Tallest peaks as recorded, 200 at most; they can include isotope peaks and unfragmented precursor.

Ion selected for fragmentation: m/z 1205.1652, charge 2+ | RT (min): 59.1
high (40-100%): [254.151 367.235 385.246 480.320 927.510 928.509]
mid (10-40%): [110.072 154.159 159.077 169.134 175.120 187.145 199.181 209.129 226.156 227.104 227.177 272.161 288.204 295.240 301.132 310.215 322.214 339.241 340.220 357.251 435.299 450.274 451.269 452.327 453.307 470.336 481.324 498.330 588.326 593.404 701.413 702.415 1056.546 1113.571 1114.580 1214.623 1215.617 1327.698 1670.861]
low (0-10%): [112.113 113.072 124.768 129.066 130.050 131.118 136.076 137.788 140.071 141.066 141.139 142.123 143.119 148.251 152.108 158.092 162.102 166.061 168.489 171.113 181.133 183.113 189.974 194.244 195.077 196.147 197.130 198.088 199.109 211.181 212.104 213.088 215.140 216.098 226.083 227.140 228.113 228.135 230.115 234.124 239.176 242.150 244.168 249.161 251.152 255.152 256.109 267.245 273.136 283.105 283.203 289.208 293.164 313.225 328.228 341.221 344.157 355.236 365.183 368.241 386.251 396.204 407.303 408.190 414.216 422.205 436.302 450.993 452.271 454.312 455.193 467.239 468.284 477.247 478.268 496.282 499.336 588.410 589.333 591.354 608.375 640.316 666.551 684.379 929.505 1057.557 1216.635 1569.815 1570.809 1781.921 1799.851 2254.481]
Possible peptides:
- IGTILIQTNQLTGEPELHYLR | firm
Mods: none
Formula: C108H177N29O33
Protein: Uridine-cytidine kinase-like 1 (UCKL1, Q9NWZ5)
Protein's organism: Homo sapiens
Assigned peaks:
| m/z | ion |
|---|---|
| 110.07 | imm H |
| 136.08 | imm Y |
| 141.07 | int(GT-H2O) |
| 143.12 | a2 |
| 158.09 | y1-NH3 |
| 159.08 | int(GT) |
| 171.11 | b2 |
| 175.12 | y1 |
| 187.15 | int(TI-CO) |
| 197.13 | int(TI-H2O) |
| 198.09 | int(TN-H2O) |
| 199.11 | int(EP-CO) |
| 199.18 | int(IL-CO) |
| 212.10 | int(QT-H2O) |
| 215.14 | int(TI) |
| 216.10 | int(TN) |
| 227.10 | int(EP) |
| 227.18 | int(IL) |
| 230.12 | int(QT) |
| 242.15 | int(IQ) |
| 244.17 | a3 |
| 251.15 | int(LH) |
| 254.15 | b3-H2O |
| 255.15 | b3-H2O 13C |
| 272.16 | b3 |
| 273.14 | int(HY-CO) |
| 288.20 | y2 |
| 289.21 | y2 13C |
| 301.13 | int(HY) |
| 344.16 | int(QTN) |
| 355.24 | int(LIQ) |
| 357.25 | a4 |
| 367.24 | b4-H2O |
| 368.24 | b4-H2O 13C |
| 385.25 | b4 |
| 386.25 | b4 13C |
| 414.22 | int(LHY) |
| 451.27 | y3 |
| 452.27 | y3 13C |
| 470.34 | a5 |
| 477.25 | int(PELH) |
| 480.32 | b5-H2O |
| 481.32 | b5-H2O 13C |
| 498.33 | b5 |
| 499.34 | b5 13C |
| 588.33 | y4 |
| 589.33 | y4 13C |
| 593.40 | b6-H2O |
| 640.32 | int(PELHY) |
| 684.38 | y5-NH3 |
| 701.41 | y5 |
| 702.42 | y5 13C |
| 927.51 | y7 |
| 928.51 | y7 13C |
| 929.51 | y7 13C2 |
| 1056.55 | y8 |
| 1057.56 | y8 13C |
| 1113.57 | y9 |
| 1114.58 | y9 13C |
| 1214.62 | y10 |
| 1215.62 | y10 13C |
| 1327.70 | y11 |
| 1569.82 | y13 |
| 1570.81 | y13 13C |
| 1670.86 | y14 |

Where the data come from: Sample species: Homo sapiens. Peptides were produced with trypsin as the protease. For these spectra the fragmentation method was HCD.